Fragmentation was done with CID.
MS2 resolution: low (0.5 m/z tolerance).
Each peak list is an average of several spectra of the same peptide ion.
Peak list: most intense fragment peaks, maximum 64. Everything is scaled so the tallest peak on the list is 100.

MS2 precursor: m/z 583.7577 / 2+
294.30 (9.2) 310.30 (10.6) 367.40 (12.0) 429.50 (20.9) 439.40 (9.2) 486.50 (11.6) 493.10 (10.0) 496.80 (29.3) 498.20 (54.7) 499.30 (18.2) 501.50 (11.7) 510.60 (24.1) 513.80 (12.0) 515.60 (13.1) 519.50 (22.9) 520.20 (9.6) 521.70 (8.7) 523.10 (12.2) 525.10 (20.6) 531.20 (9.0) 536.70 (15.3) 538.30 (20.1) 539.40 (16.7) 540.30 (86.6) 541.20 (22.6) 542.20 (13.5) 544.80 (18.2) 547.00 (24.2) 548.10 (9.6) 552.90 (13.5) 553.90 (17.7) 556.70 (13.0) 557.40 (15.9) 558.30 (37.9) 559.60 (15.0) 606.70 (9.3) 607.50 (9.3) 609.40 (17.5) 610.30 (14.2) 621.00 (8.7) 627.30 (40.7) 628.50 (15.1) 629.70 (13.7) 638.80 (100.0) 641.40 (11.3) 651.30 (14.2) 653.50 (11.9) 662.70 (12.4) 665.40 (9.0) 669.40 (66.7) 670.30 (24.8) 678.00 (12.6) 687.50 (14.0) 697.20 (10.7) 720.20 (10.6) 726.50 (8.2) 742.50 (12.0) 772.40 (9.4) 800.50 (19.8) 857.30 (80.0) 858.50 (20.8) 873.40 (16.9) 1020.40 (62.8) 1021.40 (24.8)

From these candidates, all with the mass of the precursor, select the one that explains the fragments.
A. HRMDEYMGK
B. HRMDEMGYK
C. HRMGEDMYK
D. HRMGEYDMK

Candidate B: HRMDEMGYK. Matched b and y fragment ions: 10 for A, 15 for B, 11 for C and 7 for D.

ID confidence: very strong, 99%
Interpreted peaks: 294.30 -> b2, 310.30 -> y2, 367.40 -> y3, 498.20 -> y4, 499.30 -> y4 isotope, 540.30 -> b4, 541.20 -> b4 isotope, 627.30 -> y5, 651.30 -> b5-H2O, 669.40 -> b5, 670.30 -> b5 isotope, 742.50 -> y6, 800.50 -> b6, 857.30 -> b7, 873.40 -> y7, 1020.40 -> b8, 1021.40 -> b8 isotope